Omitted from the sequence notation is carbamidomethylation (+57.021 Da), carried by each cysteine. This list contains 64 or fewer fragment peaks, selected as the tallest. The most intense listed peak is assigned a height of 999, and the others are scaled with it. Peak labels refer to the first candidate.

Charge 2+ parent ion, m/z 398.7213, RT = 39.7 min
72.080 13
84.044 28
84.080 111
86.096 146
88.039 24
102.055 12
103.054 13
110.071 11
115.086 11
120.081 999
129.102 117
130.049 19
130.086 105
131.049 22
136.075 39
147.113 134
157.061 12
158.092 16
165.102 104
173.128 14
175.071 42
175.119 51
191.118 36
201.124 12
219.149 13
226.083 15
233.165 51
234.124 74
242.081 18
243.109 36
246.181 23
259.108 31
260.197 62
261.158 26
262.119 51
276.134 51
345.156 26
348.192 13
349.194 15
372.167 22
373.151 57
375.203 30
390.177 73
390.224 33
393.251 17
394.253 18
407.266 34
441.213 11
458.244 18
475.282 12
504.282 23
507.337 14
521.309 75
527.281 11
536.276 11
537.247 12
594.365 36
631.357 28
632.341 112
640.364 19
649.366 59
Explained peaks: F immonium 120.081, L/I immonium 86.096, y1 147.113, y1-H2O 129.102, y6-NH3 632.341, K-NH3 immonium 84.080, y1-NH3 130.086, internal FANG 390.177, y6 649.366, a2 233.165, internal ANG 243.109, b3-H2O 390.224, b2 261.158, y5 536.276
Rank 1: FIFANGK
Confidence in the match: 0.75
Observed mass: 795.428 Da

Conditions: The biological source of the sample is Lathyrus oleraceus. Digestion was done with trypsin. Spectrometer: Orbitrap Eclipse.